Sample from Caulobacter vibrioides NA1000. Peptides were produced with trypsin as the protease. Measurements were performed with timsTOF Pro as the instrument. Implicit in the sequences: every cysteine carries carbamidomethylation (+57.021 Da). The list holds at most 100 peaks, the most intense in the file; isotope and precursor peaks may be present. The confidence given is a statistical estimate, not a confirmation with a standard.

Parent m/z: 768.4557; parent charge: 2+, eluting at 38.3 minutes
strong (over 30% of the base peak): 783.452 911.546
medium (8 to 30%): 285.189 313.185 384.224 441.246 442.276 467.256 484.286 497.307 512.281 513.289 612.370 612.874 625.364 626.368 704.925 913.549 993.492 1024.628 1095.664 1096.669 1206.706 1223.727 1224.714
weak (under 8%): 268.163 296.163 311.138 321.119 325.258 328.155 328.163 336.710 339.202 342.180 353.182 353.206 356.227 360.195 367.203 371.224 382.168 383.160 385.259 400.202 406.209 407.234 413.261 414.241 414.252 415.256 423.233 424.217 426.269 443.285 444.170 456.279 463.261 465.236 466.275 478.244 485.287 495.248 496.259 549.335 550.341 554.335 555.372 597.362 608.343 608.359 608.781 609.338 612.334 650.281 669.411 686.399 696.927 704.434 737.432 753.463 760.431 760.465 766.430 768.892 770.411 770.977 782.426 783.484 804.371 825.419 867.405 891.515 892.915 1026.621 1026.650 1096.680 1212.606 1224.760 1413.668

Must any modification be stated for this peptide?
Nope.

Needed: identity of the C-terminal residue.
Arginine, written R.

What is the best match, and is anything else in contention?
GAAIQALKPMLGPLR
Certainty: 99%
Competing matches: none found

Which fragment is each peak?
m/z 783.45: y7
m/z 911.55: y8
m/z 625.36: b7
m/z 313.19: b4
m/z 1024.63: y9
m/z 384.22: internal AAIQ
m/z 1096.67: y10 isotope
m/z 626.37: b7 isotope
m/z 441.25: b5
m/z 612.37: y11(2+)
m/z 1206.71: y11-17
m/z 1095.66: y10
m/z 512.28: b6
m/z 285.19: a4
m/z 442.28: y4
m/z 612.87: y11(2+) isotope
m/z 1223.73: y11
m/z 484.29: a6
m/z 753.46: b8
m/z 424.22: b5-17
m/z 609.34: internal PMLGPL
m/z 608.34: b7-17
m/z 426.27: internal IQAL
m/z 268.16: internal LGP
m/z 456.28: y8(2+)
m/z 485.29: a6 isotope
m/z 496.26: internal PMLGP
m/z 686.40: y6
m/z 704.43: y13(2+)
m/z 385.26: y3
m/z 423.23: b5-18
m/z 766.43: y7-17
m/z 495.25: b6-17

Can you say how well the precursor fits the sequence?
The m/z should be 768.4582 in theory, so the error is -3.2 ppm.

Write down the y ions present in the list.
y3, y4, y6, y7, y8, y9, y10, y11 and y13.